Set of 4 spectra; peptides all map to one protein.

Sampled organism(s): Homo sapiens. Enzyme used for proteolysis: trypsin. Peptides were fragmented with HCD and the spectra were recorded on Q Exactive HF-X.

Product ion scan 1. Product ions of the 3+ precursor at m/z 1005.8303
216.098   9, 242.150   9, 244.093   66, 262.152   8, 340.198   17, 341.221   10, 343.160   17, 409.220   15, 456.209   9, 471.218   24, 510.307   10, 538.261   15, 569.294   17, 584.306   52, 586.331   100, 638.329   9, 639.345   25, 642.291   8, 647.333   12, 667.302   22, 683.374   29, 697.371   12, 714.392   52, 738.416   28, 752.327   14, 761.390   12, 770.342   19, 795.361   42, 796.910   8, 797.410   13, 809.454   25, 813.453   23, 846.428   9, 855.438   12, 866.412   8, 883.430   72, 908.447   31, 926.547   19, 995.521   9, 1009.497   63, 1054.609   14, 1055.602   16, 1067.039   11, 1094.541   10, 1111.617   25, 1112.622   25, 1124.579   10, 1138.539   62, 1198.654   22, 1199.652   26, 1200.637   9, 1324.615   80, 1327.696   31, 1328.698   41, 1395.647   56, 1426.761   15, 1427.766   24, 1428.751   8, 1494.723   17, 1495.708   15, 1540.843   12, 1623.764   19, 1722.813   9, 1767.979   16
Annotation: 262.152 is y2 +SR, 409.220 is y3 +F, 538.261 is y4 +E, 667.302 is y5 +E, 795.361 is y6 +Q, 908.447 is y7 +L, 1009.497 is y8 +T, 1138.539 is y9 +E, 1324.615 is y10 +W, 1395.647 is y11 +A, 1494.723 is y12 +V, 1623.764 is y13 +E, 1722.813 is y14 +V, 1067.039 is y18²⁺, 642.291 is b5, 770.342 is b6 +Q, 883.430 is b7 +L, 1094.541 is b9 +PN, 647.333 is b11²⁺ +KA, 761.390 is b13²⁺ +VE, 846.428 is b15²⁺ +VA, 752.327 is b6-H2O, 866.412 is b7-NH3, 638.329 is b11-H2O²⁺, 855.438 is a7, 242.150 is internal QL, 340.198 is internal PNK, 510.307 is internal PNKAV, 639.345 is internal PNKAVE
Putative IDs:
1) [-17.0265]-QWTDKQLPNKAVEVAWETLQEEFSR: 99%

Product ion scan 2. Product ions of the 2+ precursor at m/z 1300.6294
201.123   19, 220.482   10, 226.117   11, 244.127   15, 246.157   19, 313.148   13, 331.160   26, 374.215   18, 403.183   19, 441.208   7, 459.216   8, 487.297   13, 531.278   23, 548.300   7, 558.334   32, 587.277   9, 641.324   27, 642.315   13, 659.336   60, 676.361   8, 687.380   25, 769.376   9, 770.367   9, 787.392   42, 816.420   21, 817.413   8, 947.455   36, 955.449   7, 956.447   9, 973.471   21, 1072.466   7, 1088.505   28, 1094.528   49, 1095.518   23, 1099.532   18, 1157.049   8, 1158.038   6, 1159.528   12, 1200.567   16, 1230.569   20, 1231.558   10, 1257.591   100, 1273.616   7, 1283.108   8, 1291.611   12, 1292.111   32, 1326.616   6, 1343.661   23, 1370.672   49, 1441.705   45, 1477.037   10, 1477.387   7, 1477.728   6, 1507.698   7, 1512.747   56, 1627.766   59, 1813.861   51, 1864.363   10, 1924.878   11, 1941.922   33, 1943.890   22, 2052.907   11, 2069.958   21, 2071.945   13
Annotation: 246.157 is y2 +AR, 374.215 is y3 +Q, 487.297 is y4 +L, 558.334 is y5 +A, 687.380 is y6 +E, 816.420 is y7 +E, 947.455 is y8 +M, 1094.528 is y9 +F, 1257.591 is y10 +Y, 1370.672 is y11 +I, 1441.705 is y12 +A, 1512.747 is y13 +A, 1627.766 is y14 +D, 1813.861 is y15 +W, 1941.922 is y16 +Q, 2069.958 is y17 +Q, 1099.532 is y18²⁺ +K, 1157.049 is y19²⁺ +D, 1200.567 is y20²⁺ +S, 201.123 is b2 +SI, 403.183 is b4 +SD, 531.278 is b5 +K, 659.336 is b6 +Q, 787.392 is b7 +Q, 973.471 is b8 +W, 1088.505 is b9 +D, 1159.528 is b10 +A, 1230.569 is b11 +A, 1343.661 is b12 +I, 1924.878 is y16-NH3, 641.324 is b6-H2O, 642.315 is b6-NH3, 769.376 is b7-H2O, 770.367 is b7-NH3, 955.449 is b8-H2O, 956.447 is b8-NH3, 1326.616 is b12-NH3, 1291.611 is precursor-H2O²⁺, 1292.111 is precursor-NH3²⁺, 244.127 is internal DK, 313.148 is internal SDK-H2O, 331.160 is internal SDK, 459.216 is internal SDKQ
Putative IDs:
1) SISDKQQWDAAIYFMEEALQAR: 99%

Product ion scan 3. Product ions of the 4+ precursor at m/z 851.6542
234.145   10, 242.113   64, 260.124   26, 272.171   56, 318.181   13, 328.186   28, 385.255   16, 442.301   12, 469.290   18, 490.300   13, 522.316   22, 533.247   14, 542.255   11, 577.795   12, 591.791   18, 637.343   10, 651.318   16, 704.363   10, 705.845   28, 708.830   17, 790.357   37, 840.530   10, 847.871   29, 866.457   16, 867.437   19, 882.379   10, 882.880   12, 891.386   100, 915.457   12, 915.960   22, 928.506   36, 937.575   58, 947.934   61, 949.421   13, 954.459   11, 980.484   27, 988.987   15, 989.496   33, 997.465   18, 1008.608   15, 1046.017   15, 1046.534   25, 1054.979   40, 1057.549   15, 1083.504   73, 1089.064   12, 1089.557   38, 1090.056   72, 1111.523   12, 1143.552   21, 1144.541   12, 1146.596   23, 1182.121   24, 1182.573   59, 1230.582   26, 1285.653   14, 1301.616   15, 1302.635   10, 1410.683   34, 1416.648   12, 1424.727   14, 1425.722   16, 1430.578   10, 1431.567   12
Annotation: 272.171 is y2 +PR, 385.255 is y3 +L, 522.316 is y4 +H, 637.343 is y5 +D, 866.457 is y7 +TQ, 980.484 is y8 +N, 1143.552 is y9 +Y, 1230.582 is y10 +S, 1301.616 is y11 +A, 651.318 is y11²⁺, 1416.648 is y12 +D, 708.830 is y12²⁺, 790.357 is y13²⁺ +Y, 847.871 is y14²⁺ +D, 891.386 is y15²⁺ +S, 947.934 is y16²⁺ +L, 997.465 is y17²⁺ +V, 1054.979 is y18²⁺ +D, 1111.523 is y19²⁺ +L, 442.301 is b4, 704.363 is b6 +DM[+15.9949], 867.437 is b7 +Y, 954.459 is b8 +S, 1083.504 is b9 +E, 542.255 is b9²⁺, 1182.573 is b10 +V, 591.791 is b10²⁺, 1410.683 is b12 +LD, 705.845 is b12²⁺, 882.379 is y15-H2O²⁺, 882.880 is y15-NH3²⁺, 533.247 is b9-H2O²⁺, 328.186 is internal VLD
Putative IDs:
1) KSLIDM[+15.9949]YSEVLDVLSDYDASYNTQDHLPR: 99%

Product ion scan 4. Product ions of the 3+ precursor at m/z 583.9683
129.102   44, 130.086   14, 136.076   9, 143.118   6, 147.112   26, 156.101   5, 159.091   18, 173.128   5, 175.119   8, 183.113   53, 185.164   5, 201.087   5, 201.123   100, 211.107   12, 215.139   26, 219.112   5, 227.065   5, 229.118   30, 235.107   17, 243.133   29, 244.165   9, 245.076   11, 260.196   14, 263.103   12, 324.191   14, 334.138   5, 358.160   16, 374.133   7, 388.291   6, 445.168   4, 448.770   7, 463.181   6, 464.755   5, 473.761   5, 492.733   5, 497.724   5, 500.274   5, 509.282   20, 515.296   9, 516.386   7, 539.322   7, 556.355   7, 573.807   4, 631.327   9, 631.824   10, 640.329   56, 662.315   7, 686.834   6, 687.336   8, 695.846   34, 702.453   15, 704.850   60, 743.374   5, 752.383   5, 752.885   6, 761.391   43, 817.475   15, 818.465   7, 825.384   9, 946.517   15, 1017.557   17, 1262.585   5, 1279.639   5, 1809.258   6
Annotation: 147.112 is y1 +K, 260.196 is y2 +I, 388.291 is y3 +K, 516.386 is y4 +K, 702.453 is y6 +GE, 817.475 is y7 +D, 946.517 is y8 +E, 473.761 is y8²⁺, 1017.557 is y9 +A, 509.282 is y9²⁺, 1279.639 is y11 +DF, 640.329 is y11²⁺, 704.850 is y12²⁺ +E, 761.391 is y13²⁺ +L, 229.118 is b2 +EV, 129.102 is y1-H2O, 130.086 is y1-NH3, 464.755 is y8-H2O²⁺, 500.274 is y9-H2O²⁺, 573.807 is y10-H2O²⁺, 631.327 is y11-H2O²⁺, 695.846 is y12-H2O²⁺, 752.383 is y13-H2O²⁺, 752.885 is y13-NH3²⁺, 211.107 is b2-H2O, 324.191 is b3-H2O, 201.123 is a2, 201.087 is internal AE, 215.139 is internal LE-CO, 219.112 is internal FA, 227.065 is internal ED-H2O, 235.107 is internal DF-CO, 243.133 is internal LE, 245.076 is internal ED, 263.103 is internal DF, 334.138 is internal DFA, 358.160 is internal LED, 463.181 is internal EDFA, 631.824 is y11-H2O²⁺ iso1
Putative IDs:
1) EVLEDFAEDGEKKIK: 99%

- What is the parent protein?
  Dynamin-like GTPase OPA1, mitochondrial (OPA1, O60313).

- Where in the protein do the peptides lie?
  KSLIDMYSEVLDVLSDYDASYNTQDHLPR (262-290), QWTDKQLPNKAVEVAWETLQEEFSR (659-683), SISDKQQWDAAIYFMEEALQAR (734-755), EVLEDFAEDGEKKIK (912-926).

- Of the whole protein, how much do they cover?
  That is 91 of 960 residues, so 9%.